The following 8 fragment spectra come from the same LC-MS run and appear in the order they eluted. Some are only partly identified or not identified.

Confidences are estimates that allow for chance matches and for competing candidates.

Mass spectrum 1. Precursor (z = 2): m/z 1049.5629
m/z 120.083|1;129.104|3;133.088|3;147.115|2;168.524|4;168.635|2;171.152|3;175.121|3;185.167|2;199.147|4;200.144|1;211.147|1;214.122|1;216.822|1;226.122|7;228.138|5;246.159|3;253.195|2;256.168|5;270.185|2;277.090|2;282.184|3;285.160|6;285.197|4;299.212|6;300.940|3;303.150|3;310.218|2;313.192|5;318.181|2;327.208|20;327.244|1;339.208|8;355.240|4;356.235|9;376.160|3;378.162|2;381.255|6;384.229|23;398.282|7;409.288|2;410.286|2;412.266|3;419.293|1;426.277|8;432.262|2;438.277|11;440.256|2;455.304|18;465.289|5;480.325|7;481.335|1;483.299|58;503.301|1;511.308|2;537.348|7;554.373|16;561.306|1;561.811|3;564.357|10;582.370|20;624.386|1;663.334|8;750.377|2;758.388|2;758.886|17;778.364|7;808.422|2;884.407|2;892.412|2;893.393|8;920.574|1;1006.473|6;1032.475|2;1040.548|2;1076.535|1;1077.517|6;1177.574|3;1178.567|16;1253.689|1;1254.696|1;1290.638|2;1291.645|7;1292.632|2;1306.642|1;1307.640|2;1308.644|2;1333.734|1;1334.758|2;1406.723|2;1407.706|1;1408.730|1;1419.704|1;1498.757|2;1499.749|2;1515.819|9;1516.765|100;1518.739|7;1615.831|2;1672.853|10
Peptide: VVAGVGVPQITAIN(deam)DC(cam)ASVAR
Est. probability: 0.99
Alternatives: none
Molecular formula: C89H152N26O30S
Theoretical neutral mass: 2097.0888 Da
Share of listed intensity explained: 72%
Measured neutral mass: 2097.111 Da
Assigned peaks: 175.121 [y1]; 246.159 [y2]; 432.262 [y4]; 503.301 [y5]; 663.334 [y6]; 778.364 [y7]; 893.393 [y8]; 1006.473 [y9]; 1077.517 [y10]; 1178.567 [y11]; 1291.645 [y12]; 1419.704 [y13]; 1516.765 [y14]; 758.886 [y14^2]; 1615.831 [y15]; 808.422 [y15^2]; 1672.853 [y16]; 199.147 [b2]; 270.185 [b3]; 327.208 [b4]; 426.277 [b5]; 483.299 [b6]; 582.370 [b7]; 920.574 [b10]; 1498.757 [y14-H2O]; 1499.749 [y14-NH3]; 750.377 [y14-NH3^2]; 465.289 [b6-H2O]; 564.357 [b7-H2O]; 171.152 [a2]; 299.212 [a4]; 398.282 [a5]; 455.304 [a6]; 554.373 [a7]; 214.122 [GVG internal]; 226.122 [PQ internal]; 228.138 [VAG internal]; 256.168 [VGV internal]; 285.160 [AGVG internal]; 313.192 [GVGV internal]; 339.208 [PQI internal]; 438.277 [VPQI internal]; 440.256 [PQIT internal]

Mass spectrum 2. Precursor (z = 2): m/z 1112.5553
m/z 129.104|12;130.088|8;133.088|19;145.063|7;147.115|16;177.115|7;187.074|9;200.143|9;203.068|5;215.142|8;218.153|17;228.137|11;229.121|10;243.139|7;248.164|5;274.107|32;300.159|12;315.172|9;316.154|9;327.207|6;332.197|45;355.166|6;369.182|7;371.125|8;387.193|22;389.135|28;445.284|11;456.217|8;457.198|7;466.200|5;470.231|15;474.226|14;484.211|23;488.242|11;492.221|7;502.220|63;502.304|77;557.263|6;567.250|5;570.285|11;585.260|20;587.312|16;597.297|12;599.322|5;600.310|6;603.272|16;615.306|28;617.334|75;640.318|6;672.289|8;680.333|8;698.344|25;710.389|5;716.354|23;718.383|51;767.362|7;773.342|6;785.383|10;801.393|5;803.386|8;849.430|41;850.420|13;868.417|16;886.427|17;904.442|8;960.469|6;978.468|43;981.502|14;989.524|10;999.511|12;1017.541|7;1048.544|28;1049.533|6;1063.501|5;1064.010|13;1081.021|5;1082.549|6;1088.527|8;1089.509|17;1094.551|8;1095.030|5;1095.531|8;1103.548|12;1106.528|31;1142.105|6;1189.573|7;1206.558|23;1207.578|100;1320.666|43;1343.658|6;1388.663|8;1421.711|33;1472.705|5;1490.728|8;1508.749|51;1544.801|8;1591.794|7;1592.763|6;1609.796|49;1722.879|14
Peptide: LDSGELTSTLTQEMTN(deam)GINAK
Est. probability: 0.99
Alternatives: none
Molecular formula: C91H154N24O38S
Theoretical neutral mass: 2223.0577 Da
Share of listed intensity explained: 75%
Measured neutral mass: 2223.096 Da
Assigned peaks: 147.115 [y1]; 218.153 [y2]; 332.197 [y3]; 445.284 [y4]; 502.304 [y5]; 617.334 [y6]; 718.383 [y7]; 849.430 [y8]; 978.468 [y9]; 1106.528 [y10]; 1207.578 [y11]; 1320.666 [y12]; 1421.711 [y13]; 1508.749 [y14]; 1609.796 [y15]; 1722.879 [y16]; 229.121 [b2]; 316.154 [b3]; 502.220 [b5]; 615.306 [b6]; 716.354 [b7]; 803.386 [b8]; 904.442 [b9]; 129.104 [y1-H2O]; 130.088 [y1-NH3]; 200.143 [y2-H2O]; 315.172 [y3-NH3]; 600.310 [y6-NH3]; 1088.527 [y10-H2O]; 1089.509 [y10-NH3]; 1189.573 [y11-H2O]; 1490.728 [y14-H2O]; 1591.794 [y15-H2O]; 1592.763 [y15-NH3]; 355.166 [b4-H2O]; 484.211 [b5-H2O]; 597.297 [b6-H2O]; 698.344 [b7-H2O]; 785.383 [b8-H2O]; 886.427 [b9-H2O]; 999.511 [b10-H2O]; 474.226 [a5]; 587.312 [a6]; 1103.548 [precursor-H2O^2]; 145.063 [SG internal]; 187.074 [GE internal]; 203.068 [DS internal]; 215.142 [LT internal]; 228.137 [IN internal]; 243.139 [EL internal]; 274.107 [SGE internal]; 300.159 [GEL internal]; 387.193 [SGEL internal]; 389.135 [DSGE internal]

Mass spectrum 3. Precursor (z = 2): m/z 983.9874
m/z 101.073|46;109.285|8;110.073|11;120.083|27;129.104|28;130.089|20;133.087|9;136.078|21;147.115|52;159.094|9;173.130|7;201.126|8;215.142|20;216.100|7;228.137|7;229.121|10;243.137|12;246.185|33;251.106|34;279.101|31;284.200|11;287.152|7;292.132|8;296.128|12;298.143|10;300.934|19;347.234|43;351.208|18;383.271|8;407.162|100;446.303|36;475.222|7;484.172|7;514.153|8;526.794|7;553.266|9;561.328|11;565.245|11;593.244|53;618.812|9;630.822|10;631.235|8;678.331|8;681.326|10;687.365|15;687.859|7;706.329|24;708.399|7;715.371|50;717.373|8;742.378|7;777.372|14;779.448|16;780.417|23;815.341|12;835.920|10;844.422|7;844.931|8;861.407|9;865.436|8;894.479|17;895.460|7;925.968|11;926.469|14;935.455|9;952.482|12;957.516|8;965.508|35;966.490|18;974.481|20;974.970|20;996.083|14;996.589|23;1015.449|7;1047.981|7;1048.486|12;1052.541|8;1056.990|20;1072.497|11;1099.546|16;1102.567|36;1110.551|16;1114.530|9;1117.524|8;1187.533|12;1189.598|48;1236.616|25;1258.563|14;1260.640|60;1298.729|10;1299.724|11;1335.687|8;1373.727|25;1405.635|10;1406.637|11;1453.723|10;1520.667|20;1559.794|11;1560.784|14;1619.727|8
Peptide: DYQWLASHADAFDVTVK as its M+1 isotope
Est. probability: 0.99
Alternatives: none
Molecular formula: C90H128N22O28
Theoretical neutral mass: 1964.9268 Da
Share of listed intensity explained: 63%
Measured neutral mass: 1965.960 Da (M+1 peak)
Assigned peaks: 147.115 [y1]; 246.185 [y2]; 347.234 [y3]; 446.303 [y4]; 561.328 [y5]; 708.399 [y6]; 779.448 [y7]; 965.508 [y9]; 1102.567 [y10]; 1189.598 [y11]; 1260.640 [y12]; 630.822 [y12^2]; 1373.727 [y13]; 687.365 [y13^2]; 1559.794 [y14]; 925.968 [y16^2]; 279.101 [b2]; 407.162 [b3]; 593.244 [b4]; 706.329 [b5]; 777.372 [b6]; 1072.497 [b9]; 1187.533 [b10]; 1258.563 [b11]; 1405.635 [b12]; 1520.667 [b13]; 1619.727 [b14]; 129.104 [y1-H2O]; 130.089 [y1-NH3]; 835.920 [y15-NH3^2]; 251.106 [a2]; 565.245 [a4]; 678.331 [a5]; 974.481 [precursor-H2O^2]; 974.970 [precursor-NH3^2]; 173.130 [VT-CO internal]; 201.126 [VT internal]; 292.132 [YQ internal]; 101.073 [imm(Q)]; 110.073 [imm(H)]; 120.083 [imm(F)]; 136.078 [imm(Y)]; 159.094 [imm(W)]; 926.469 [y16^2 13C]; 1406.637 [b12 13C]; 1560.784 [y14 13C]

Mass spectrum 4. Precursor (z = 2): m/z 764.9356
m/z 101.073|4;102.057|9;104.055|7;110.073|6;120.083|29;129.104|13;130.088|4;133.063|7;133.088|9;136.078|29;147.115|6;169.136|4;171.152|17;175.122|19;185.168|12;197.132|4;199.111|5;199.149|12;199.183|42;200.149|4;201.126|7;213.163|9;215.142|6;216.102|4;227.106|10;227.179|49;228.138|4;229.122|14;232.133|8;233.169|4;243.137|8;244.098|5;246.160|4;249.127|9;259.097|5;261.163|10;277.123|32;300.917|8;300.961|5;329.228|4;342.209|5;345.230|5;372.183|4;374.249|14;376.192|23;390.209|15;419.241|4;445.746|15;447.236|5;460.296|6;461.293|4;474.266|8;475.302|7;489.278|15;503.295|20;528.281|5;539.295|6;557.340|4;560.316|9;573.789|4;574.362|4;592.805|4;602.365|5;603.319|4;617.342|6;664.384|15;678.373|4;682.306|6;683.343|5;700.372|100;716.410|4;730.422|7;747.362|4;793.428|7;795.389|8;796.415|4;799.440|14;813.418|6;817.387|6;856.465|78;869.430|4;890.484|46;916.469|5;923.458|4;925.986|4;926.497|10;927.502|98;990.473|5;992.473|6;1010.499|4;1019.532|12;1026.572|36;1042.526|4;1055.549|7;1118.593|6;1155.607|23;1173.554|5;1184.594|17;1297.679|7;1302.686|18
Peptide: none found
Measured neutral mass: 1527.857 Da

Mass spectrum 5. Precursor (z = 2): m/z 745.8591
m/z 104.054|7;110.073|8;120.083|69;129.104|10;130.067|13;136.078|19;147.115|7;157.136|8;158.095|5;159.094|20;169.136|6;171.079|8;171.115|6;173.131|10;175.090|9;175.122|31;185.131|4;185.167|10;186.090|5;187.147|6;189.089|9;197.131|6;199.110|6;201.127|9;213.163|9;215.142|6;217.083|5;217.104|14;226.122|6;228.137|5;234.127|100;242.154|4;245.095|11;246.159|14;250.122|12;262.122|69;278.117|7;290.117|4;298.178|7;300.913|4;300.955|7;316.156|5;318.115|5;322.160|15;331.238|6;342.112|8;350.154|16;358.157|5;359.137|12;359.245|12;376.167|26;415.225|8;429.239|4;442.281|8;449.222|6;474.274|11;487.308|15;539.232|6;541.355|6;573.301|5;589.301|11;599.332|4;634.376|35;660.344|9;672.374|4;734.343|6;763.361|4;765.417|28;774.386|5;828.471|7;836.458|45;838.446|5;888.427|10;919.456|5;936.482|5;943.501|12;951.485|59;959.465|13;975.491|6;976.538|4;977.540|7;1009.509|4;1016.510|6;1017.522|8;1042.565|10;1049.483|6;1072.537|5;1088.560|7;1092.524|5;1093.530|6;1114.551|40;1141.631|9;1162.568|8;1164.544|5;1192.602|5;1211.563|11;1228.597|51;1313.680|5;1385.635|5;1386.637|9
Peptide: NFNYDAMFQIAR as its M+1 isotope
Est. probability: 0.99
Alternatives: none
Molecular formula: C67H96N18O19S
Theoretical neutral mass: 1488.6820 Da
Share of listed intensity explained: 57%
Measured neutral mass: 1489.704 Da (M+1 peak)
Assigned peaks: 175.122 [y1]; 246.159 [y2]; 359.245 [y3]; 487.308 [y4]; 634.376 [y5]; 765.417 [y6]; 836.458 [y7]; 951.485 [y8]; 1114.551 [y9]; 1228.597 [y10]; 262.122 [b2]; 376.167 [b3]; 539.232 [b4]; 158.095 [y1-NH3]; 1211.563 [y10-NH3]; 245.095 [b2-NH3]; 358.157 [b3-H2O]; 359.137 [b3-NH3]; 234.127 [a2]; 157.136 [IA-CO internal]; 185.131 [IA internal]; 242.154 [QI internal]; 250.122 [NY-CO internal]; 278.117 [NY internal]; 318.115 [DAM internal]; 104.054 [imm(M)]; 120.083 [imm(F)]; 136.078 [imm(Y)]

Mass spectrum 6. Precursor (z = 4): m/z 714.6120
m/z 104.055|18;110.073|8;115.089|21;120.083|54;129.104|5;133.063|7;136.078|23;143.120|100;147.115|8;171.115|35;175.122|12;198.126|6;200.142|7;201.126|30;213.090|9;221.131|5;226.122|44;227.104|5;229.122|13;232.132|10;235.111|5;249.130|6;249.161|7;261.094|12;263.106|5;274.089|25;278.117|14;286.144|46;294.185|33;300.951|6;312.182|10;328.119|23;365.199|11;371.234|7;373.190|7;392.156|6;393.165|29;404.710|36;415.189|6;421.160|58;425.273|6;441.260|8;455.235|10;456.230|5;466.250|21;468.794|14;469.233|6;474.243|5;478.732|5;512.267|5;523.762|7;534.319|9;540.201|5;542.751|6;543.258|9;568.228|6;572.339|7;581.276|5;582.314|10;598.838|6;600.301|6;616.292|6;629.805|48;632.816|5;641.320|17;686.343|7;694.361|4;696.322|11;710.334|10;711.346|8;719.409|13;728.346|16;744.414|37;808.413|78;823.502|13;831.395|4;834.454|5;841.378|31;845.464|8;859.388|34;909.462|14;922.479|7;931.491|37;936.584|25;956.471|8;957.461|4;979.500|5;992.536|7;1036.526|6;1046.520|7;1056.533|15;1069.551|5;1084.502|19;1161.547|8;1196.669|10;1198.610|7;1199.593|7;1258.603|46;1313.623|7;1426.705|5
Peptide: GIDIEGASHVINYNLPDDPDFFIHR as its M+1 isotope
Est. probability: 0.98
Alternatives: none
Molecular formula: C129H188N34O40
Theoretical neutral mass: 2853.3722 Da
Share of listed intensity explained: 36%
Measured neutral mass: 2854.419 Da (M+1 peak)
Assigned peaks: 175.122 [y1]; 312.182 [y2]; 572.339 [y4]; 719.409 [y5]; 931.491 [y7]; 466.250 [y7^2]; 1046.520 [y8]; 523.762 [y8^2]; 1161.547 [y9]; 581.276 [y9^2]; 1258.603 [y10]; 629.805 [y10^2]; 686.343 [y11^2]; 1056.533 [y17^2]; 171.115 [b2]; 286.144 [b3]; 979.500 [b10]; 143.120 [a2]; 328.119 [PDD internal]; 415.189 [DIEG internal]; 540.201 [PDDPD internal]; 110.073 [imm(H)]; 120.083 [imm(F)]; 136.078 [imm(Y)]

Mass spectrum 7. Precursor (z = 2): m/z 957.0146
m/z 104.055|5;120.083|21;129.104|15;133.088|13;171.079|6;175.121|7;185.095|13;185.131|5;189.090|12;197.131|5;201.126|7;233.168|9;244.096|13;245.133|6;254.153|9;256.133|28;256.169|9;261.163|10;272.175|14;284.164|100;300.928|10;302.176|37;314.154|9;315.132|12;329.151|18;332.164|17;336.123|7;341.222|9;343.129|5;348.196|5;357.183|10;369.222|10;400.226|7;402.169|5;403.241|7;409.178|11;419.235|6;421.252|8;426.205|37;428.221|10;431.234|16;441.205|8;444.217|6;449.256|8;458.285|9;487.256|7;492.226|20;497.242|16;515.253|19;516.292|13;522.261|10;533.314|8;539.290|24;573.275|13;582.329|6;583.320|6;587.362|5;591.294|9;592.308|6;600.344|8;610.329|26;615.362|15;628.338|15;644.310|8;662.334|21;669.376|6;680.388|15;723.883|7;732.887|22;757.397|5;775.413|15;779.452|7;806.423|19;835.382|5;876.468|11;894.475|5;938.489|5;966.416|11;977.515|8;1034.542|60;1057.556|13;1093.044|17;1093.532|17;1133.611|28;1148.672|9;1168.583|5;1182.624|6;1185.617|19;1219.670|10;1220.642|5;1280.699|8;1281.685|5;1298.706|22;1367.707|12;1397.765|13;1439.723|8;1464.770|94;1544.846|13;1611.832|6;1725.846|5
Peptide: STIFPSFVGTTIAVYD(-h2o)GR
Est. probability: 0.85
Alternatives: something unlisted - 0.15
Molecular formula: C89H133N21O26
Theoretical neutral mass: 1911.9731 Da
Share of listed intensity explained: 46%
Measured neutral mass: 1912.015 Da
Assigned peaks: 175.121 [y1]; 492.226 [y4]; 591.294 [y5]; 662.334 [y6]; 775.413 [y7]; 876.468 [y8]; 977.515 [y9]; 1034.542 [y10]; 1133.611 [y11]; 1280.699 [y12]; 1367.707 [y13]; 1464.770 [y14]; 732.887 [y14^2]; 1611.832 [y15]; 806.423 [y15^2]; 189.090 [b2]; 302.176 [b3]; 573.275 [y5-H2O]; 757.397 [y7-H2O]; 723.883 [y14-H2O^2]; 171.079 [b2-H2O]; 284.164 [b3-H2O]; 431.234 [b4-H2O]; 185.095 [PS internal]; 185.131 [IA internal]; 233.168 [IF-CO internal]; 245.133 [FP internal]; 261.163 [IF internal]; 314.154 [FPS-H2O internal]; 332.164 [FPS internal]; 120.083 [imm(F)]

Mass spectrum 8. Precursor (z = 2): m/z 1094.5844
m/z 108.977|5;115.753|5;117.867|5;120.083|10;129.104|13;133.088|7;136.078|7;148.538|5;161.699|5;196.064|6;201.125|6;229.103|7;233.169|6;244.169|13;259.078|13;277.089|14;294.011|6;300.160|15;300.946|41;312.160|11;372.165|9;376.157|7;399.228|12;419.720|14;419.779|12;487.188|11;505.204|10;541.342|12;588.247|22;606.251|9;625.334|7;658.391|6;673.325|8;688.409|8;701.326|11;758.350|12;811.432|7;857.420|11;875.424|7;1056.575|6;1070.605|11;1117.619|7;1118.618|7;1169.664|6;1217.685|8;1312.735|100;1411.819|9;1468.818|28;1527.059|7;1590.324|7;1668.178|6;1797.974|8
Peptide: EM(ox)LDTIGVPDVEALFSPIPK as its M+1 isotope
Est. probability: 0.90
Alternatives: none
Molecular formula: C99H159N21O32S
Theoretical neutral mass: 2186.1181 Da
Share of listed intensity explained: 61%
Measured neutral mass: 2187.154 Da (M+1 peak)
Assigned peaks: 244.169 [y2]; 541.342 [y5]; 688.409 [y6]; 1312.735 [y12]; 1411.819 [y13]; 1468.818 [y14]; 1797.974 [y17]; 277.089 [b2]; 505.204 [b4]; 606.251 [b5]; 875.424 [b8]; 129.104 [y1-H2O]; 259.078 [b2-H2O]; 372.165 [b3-H2O]; 487.188 [b4-H2O]; 588.247 [b5-H2O]; 701.326 [b6-H2O]; 758.350 [b7-H2O]; 811.432 [b8-CH4SO]; 857.420 [b8-H2O]; 300.160 [VEA internal]; 312.160 [VPD internal]; 376.157 [M(ox)LD internal]; 120.083 [imm(F)]

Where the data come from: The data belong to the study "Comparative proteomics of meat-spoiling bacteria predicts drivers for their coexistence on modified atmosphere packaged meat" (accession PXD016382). Digestion was done with trypsin. Mass spectrometer Q Exactive HF-X, fragmentation HCD.